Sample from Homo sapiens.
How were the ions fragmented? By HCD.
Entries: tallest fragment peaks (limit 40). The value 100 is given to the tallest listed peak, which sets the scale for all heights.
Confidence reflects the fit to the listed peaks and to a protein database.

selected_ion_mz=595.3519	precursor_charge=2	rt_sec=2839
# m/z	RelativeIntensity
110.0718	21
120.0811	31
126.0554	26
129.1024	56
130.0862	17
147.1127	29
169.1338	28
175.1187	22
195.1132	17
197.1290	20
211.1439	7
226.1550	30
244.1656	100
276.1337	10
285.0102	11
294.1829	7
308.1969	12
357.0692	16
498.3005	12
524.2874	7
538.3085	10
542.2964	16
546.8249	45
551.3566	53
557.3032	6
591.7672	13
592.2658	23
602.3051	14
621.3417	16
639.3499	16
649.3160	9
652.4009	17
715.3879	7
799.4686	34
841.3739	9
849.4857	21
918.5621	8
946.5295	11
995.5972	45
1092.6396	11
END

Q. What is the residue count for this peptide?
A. A total of 11 residues.

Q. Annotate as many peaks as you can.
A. y1 +K = 147.11, y2 +P = 244.17, y5 +PPL = 551.36, y6 +T = 652.40, y7 +F = 799.47, y9 +PV = 995.60, y9++ = 498.30, y10 +P = 1092.64, y10++ = 546.82, b2 +PP = 195.11, b5 +PVF = 538.31, b6 +T = 639.35, b9 +PPL = 946.53, y1-H2O = 129.10, y1-NH3 = 130.09, y2-H2O = 226.16, b6-H2O = 621.34, internal PV-CO = 169.13, internal PV = 197.13, internal PL = 211.14, internal PPV = 294.18, internal PPL = 308.20, internal PPVFT = 542.30, imm(F) = 120.08

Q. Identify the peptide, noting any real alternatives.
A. PPPVFTPPLPK
Estimated probability: 99%

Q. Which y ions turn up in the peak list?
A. y1, y2, y5, y6, y7, y9 and y10.

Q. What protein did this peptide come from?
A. Zinc finger CCHC domain-containing protein 8 (ZCCHC8, Q6NZY4), residues 480 to 490.

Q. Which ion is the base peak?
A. Ion y2 is the peak at m/z 244.1656: the last 2 residues (PK), charge 1+.